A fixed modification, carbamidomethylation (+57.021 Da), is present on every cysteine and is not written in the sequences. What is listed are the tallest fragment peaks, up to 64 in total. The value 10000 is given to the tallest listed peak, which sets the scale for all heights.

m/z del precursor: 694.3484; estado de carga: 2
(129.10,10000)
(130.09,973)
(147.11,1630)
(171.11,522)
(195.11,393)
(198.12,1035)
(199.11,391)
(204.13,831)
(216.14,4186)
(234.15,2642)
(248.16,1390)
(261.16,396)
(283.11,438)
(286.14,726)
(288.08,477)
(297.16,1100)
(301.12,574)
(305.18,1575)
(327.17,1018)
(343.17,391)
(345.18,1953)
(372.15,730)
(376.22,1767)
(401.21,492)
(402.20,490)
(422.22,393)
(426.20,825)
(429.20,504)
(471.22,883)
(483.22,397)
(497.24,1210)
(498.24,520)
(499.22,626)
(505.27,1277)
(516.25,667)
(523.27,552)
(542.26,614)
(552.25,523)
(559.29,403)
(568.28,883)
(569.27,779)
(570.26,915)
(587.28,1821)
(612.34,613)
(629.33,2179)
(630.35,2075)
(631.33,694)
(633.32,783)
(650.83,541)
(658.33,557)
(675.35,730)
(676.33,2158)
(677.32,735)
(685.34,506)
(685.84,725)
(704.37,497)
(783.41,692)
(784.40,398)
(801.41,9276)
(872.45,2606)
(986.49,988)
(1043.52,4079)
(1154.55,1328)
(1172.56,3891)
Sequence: SKEGNAPAQEAASK
Certainty: 99%
Competing matches: none close
Molecular formula: C56H94N18O23
Theoretical neutral mass: 1386.6739 Da
Error: +6.0 ppm
Backbone bonds with an ion: 13 of 13
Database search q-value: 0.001
Precursor neutral mass: 1386.682 Da
Peptide ends: one end was not made by the enzyme
Stretches of unproven order: none
Fragment ions: 129.10 [y1-H2O], 130.09 [y1-NH3], 147.11 [y1], 198.12 [b2-H2O], 199.11 [b2-NH3], 216.14 [b2], 234.15 [y2], 283.11 [internal-EGN-H2O], 297.16 [internal-PAQ], 301.12 [internal-EGN], 305.18 [y3], 327.17 [b3-H2O], 345.18 [b3], 372.15 [internal-EGNA], 376.22 [y4], 401.21 [y8++], 402.20 [b4], 426.20 [internal-PAQE], 497.24 [internal-PAQEA], 498.24 [b5-H2O], 499.22 [b5-NH3], 505.27 [y5], 516.25 [b5], 542.26 [b11++], 559.29 [a6], 568.28 [internal-PAQEAA], 569.27 [b6-H2O], 570.26 [b6-NH3], 587.28 [b6], 633.32 [y6], 650.83 [y13++], 685.34 [parent-H2O++], 685.84 [parent-NH3++], 704.37 [y7], 783.41 [y8-H2O], 784.40 [y8-NH3], 801.41 [y8], 872.45 [y9], 986.49 [y10], 1043.52 [y11], 1154.55 [b12], 1172.56 [y12]

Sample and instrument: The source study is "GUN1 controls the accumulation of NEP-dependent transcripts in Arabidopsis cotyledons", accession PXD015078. Sample: Arabidopsis thaliana. Conditions of this sample: strain: Col-0; genotype: wild type; material: seedlings (cotyledons); treatment: lincomycin; time: 6 days after sowing; extract: soluble protein fraction. The peptides come from proteins digested with trypsin. The peptides were measured on Q Exactive.